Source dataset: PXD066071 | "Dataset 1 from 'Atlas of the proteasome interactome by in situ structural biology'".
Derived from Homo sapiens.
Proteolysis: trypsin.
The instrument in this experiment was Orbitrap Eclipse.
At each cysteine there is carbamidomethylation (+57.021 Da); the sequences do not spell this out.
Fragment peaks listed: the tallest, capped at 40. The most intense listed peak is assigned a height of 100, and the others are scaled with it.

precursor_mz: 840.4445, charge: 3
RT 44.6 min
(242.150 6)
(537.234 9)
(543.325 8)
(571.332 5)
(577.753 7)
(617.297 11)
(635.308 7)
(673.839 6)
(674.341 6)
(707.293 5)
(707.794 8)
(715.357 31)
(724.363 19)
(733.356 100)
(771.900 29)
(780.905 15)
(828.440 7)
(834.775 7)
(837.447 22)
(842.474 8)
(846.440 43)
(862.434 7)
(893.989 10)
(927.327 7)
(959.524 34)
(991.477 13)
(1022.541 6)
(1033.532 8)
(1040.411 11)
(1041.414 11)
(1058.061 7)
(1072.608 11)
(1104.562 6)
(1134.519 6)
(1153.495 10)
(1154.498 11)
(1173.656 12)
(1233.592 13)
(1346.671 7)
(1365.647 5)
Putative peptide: GLAYAGSNREDVLTLLLPVMGDSK (0.90)
Modified residues: none | Formula: C110H183N29O36S | Calculated monoisotopic mass: 2518.3101 Da | Precursor error: +0.6 ppm | Intensity explained: 68% | Protein match: 26S proteasome non-ATPase regulatory subunit 2 (PSMD2, Q13200) | Position in protein: 486-509 | Protein's organism: Homo sapiens
Matched peaks:
(242.150 6) (b3)
(537.234 9) (y5)
(543.325 8) (unassigned)
(571.332 5) (unassigned)
(577.753 7) (unassigned)
(617.297 11) (b12++)
(635.308 7) (unassigned)
(673.839 6) (b13++)
(674.341 6) (b13++ 13C)
(707.293 5) (unassigned)
(707.794 8) (unassigned)
(715.357 31) (unassigned)
(724.363 19) (b14++)
(733.356 100) (y7)
(771.900 29) (b15-H2O++)
(780.905 15) (b15++)
(828.440 7) (unassigned)
(834.775 7) (precursor-NH3+++)
(837.447 22) (b16++)
(842.474 8) (unassigned)
(846.440 43) (y8)
(862.434 7) (unassigned)
(893.989 10) (b17++)
(927.327 7) (unassigned)
(959.524 34) (y9)
(991.477 13) (unassigned)
(1022.541 6) (y19++)
(1033.532 8) (unassigned)
(1040.411 11) (unassigned)
(1041.414 11) (unassigned)
(1058.061 7) (y20++)
(1072.608 11) (y10)
(1104.562 6) (unassigned)
(1134.519 6) (b11)
(1153.495 10) (unassigned)
(1154.498 11) (unassigned)
(1173.656 12) (y11)
(1233.592 13) (b12)
(1346.671 7) (b13)
(1365.647 5) (unassigned)